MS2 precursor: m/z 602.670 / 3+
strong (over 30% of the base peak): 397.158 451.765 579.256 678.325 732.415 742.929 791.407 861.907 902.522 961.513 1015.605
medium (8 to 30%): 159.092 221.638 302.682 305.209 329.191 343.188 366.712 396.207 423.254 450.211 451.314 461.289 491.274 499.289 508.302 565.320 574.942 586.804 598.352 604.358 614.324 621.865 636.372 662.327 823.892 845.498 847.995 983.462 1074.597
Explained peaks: 450.211 y3, 579.256 y4, 678.325 y5, 791.407 y6, 396.207 y6++, 961.513 y8, 1074.597 y9, 491.274 b2, 604.358 b3, 732.415 b4, 845.498 b5, 902.522 b6, 1015.605 b7, 614.324 y5-CH4SO, 305.209 tag ion
Possible sequences: {"(itraq8)-GELQLGILVEQM(ox)R": "very strong, 99%"}
Cleavages seen: 9 of 12
From protein: Tr-type G domain-containing protein (PTTT1_LOCUS16982, A0A8J9S732)
Protein positions: 398-410

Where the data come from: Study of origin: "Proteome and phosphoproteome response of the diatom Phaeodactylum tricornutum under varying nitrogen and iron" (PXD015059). The sample analysed here came from Phaeodactylum tricornutum. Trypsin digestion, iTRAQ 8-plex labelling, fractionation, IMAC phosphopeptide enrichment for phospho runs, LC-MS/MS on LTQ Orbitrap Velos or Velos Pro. Sample conditions: material: cells. Peptides were generated by digestion with trypsin. What were the spectra measured on? LTQ Orbitrap Velos.